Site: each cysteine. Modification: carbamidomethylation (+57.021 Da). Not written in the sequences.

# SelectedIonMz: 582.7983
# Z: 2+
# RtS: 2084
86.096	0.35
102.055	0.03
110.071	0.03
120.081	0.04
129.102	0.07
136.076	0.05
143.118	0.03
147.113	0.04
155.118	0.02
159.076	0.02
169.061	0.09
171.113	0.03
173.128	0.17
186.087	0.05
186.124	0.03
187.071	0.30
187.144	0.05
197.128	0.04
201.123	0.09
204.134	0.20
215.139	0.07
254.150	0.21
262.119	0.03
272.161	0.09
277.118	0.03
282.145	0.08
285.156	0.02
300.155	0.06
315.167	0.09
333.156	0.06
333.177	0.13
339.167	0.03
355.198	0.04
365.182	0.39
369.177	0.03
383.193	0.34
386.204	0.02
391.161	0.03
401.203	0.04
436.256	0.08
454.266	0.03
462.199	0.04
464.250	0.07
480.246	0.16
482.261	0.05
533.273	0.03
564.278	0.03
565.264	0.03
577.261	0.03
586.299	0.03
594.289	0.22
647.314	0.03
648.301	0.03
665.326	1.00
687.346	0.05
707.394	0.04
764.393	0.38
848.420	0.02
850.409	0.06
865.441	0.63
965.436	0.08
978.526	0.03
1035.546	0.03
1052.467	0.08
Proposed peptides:
#1 EGITVANFEGK, 99%
Elemental formula: C51H81N13O18; Precursor mass error: -0.2 ppm; Explained intensity: 76%; Bond coverage: 10 of 10; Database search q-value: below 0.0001; Order not fixed by the main ion series: none
Explained peaks: Imm-L/I 86.10; a1 102.06; Imm-F 120.08; y1-H2O 129.10; internal GI-CO 143.12; y1 147.11; a2 159.08; b2-H2O 169.06; internal GI 171.11; internal AN 186.09; y2-H2O 186.12; b2 187.07; internal IT-CO 187.14; internal IT-H2O 197.13; y2 204.13; internal IT 215.14; internal NF 262.12; a3 272.16; internal FE 277.12; b3-H2O 282.15; internal VAN 285.16; b3 300.16; y3-H2O 315.17; internal ANF 333.16; y3 333.18; b4-H2O 383.19; internal TVAN 386.20; internal NFE 391.16; b4 401.20; internal ANFE 462.20; y4 480.25; b5-H2O 482.26; y5-NH3 577.26; y5 594.29; y6-H2O 647.31; y6-NH3 648.30; y6 665.33; y7 764.39; y8-NH3 848.42; y8 865.44; y9 978.53; y10 1035.55
Likely co-fragmented peptide: LSDYTFTYR (2+), giving b2 201.12; y4 586.30; y5 687.35; y6 850.41; y7 965.44; y8 1052.47

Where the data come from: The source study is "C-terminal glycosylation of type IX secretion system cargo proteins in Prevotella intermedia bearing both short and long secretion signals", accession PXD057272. Taxonomy: Prevotella intermedia ATCC 25611 = DSM 20706. The sample: strain: ATCC 25611; medium: brain-heart infusion and tryptic soy broth with hemin, vitamin K and cysteine; time: 24 h growth. Proteins were proteolysed with trypsin. Data acquired on Orbitrap Fusion Lumos.